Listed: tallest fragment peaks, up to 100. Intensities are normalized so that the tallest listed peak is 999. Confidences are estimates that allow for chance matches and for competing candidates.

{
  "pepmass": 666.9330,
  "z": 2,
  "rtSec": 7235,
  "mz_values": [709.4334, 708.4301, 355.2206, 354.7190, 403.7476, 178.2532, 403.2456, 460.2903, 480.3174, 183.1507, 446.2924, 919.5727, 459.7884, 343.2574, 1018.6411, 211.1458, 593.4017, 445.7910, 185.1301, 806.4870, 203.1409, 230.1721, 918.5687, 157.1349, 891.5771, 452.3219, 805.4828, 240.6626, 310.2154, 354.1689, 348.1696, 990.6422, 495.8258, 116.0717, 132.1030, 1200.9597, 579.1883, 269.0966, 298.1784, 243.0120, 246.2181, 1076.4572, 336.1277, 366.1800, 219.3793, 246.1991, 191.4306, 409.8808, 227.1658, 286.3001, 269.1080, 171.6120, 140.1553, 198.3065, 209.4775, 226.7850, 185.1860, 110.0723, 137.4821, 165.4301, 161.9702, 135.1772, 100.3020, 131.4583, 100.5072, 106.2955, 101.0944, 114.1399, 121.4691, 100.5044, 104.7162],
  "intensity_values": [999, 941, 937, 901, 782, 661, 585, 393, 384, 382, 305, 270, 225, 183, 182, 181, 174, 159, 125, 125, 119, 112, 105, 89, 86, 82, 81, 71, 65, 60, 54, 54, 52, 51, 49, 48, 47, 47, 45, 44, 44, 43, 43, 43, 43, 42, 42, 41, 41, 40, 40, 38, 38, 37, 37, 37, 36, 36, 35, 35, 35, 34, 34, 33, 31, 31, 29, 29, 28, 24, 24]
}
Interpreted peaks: 132.1030 (y1 +L), 203.1409 (y2 +A), 343.2574 (b1 +[TMT6plex]-I), 480.3174 (b2 +H), 593.4017 (b3 +I), 708.4301 (b4 +D), 805.4828 (b5 +P), 403.2456 (b5++), 918.5687 (b6 +L), 459.7884 (b6++), 185.1301 (y2-H2O), 452.3219 (a2), 310.2154 (int(PLV)), 366.1800 (int(HID)), 110.0723 (imm H), 230.1721 (intact tag)
Rank 1: [TMT6plex]-IHIDPLVIAL (confidence 0.80) or [TMT6plex]-IHLDPLVLAL (confidence 0.15)
The I/L forms fit the peaks equally well.

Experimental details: The sample comes from Desulfitobacterium hafniense DCB-2. Conditions of this sample: strain: DCB-2; material: cells; extract: OFF-Gel peptide fraction; fraction: 04. The peptides result from digestion with trypsin. MS2 spectra: HCD, acquired on Orbitrap Fusion Lumos.